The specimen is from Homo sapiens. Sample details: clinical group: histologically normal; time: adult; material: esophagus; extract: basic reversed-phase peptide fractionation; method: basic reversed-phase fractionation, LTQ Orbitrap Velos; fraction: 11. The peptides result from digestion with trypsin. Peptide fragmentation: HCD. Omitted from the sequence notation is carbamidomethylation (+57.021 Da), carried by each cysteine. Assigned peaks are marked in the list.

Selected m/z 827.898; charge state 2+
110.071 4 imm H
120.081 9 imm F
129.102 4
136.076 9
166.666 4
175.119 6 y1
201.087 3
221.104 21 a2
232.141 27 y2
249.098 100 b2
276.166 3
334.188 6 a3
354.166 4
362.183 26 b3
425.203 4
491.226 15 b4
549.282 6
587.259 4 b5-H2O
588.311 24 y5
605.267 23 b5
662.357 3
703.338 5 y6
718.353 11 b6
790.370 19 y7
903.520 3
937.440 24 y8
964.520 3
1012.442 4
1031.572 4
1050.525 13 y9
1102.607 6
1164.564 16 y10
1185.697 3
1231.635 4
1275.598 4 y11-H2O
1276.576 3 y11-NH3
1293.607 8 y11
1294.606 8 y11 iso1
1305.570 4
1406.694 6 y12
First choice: (-17.03)-QHIENLFSDLQDGR
Confidence: 99%
Close rivals: none close
Modifications: cyclisation to pyroglutamate on the N-terminus | Chemical formula: C71H107N21O25 | Species: Homo sapiens | Measured neutral mass: 1653.781 Da | Residues whose order the peaks leave open: Q1-H2, L10-D12